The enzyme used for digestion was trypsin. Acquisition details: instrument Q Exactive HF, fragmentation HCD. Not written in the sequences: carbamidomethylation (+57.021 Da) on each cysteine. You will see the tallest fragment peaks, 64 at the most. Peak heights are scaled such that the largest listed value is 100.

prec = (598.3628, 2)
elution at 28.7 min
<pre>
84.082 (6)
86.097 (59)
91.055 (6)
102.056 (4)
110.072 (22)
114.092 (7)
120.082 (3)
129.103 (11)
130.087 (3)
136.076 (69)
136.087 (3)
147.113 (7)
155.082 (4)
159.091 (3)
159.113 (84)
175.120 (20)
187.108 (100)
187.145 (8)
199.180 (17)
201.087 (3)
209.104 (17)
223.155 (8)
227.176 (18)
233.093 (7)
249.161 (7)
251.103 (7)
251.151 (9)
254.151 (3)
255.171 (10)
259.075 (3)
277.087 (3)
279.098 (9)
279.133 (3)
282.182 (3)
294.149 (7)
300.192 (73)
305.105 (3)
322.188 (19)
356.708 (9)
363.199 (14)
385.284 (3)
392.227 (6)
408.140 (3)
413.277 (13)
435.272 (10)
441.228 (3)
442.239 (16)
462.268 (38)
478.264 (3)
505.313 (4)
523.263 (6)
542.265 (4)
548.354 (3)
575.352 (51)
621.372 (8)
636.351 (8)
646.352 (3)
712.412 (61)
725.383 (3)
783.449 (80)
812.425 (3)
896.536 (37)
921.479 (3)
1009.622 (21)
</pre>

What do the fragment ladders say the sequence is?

The uncharged mass of the precursor at m/z 598.3628 (2+) is 1194.711 Da.

From a start of water plus a proton (19.018), the y ions read from the C-terminal end:
y1 175.120: +156.102 = R
y3 363.199: +188.079 = a gap (could be G + M, or S + T, in either order)
y4 462.268: +99.069 = V
y5 575.352: +113.084 = L/I
y6 712.412: +137.060 = H
y7 783.449: +71.037 = A
y8 896.536: +113.087 = L/I
y9 1009.622: +113.086 = L/I
From the last y ion to the whole peptide (MH+): 186.10 = a gap (could be W, or S + V, in either order)

b series, read from the N-terminus, starting from a proton (1.007):
b2 187.108: +186.101 = a gap (could be S + V, in either order)
b3 300.192: +113.084 = L/I
b4 413.277: +113.085 = L/I
b6 621.372: +208.095 = a gap (could be A + H, in either order)

What the steps support is <gap 186.101>LLAHLV<gap 188.079>R; they leave the rest open. L stands for leucine or isoleucine, which have the same mass.

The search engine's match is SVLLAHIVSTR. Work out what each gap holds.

SV weighs 186.100, for the gap of 186.101.
ST weighs 188.080, for the gap of 188.079.
Calculated mass 1194.708 Da; observed 1194.711 Da.

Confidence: secure, 99%
Labelled peaks: immonium L/I (86.10) | immonium H (110.07) | a2 (159.11) | y1 (175.12) | b2 (187.11) | internal LL-CO (199.18) | internal AH (209.10) | internal HI-CO (223.16) | internal LL (227.18) | internal HI (251.15) | b3-H2O (282.18) | b3 (300.19) | internal LAH (322.19) | y6^2+ (356.71) | y3 (363.20) | a4 (385.28) | y7^2+ (392.23) | b4 (413.28) | internal LLAH (435.27) | y4 (462.27) | y9^2+ (505.31) | y5 (575.35) | b6 (621.37) | y6 (712.41) | y7 (783.45) | y8 (896.54) | y9 (1009.62)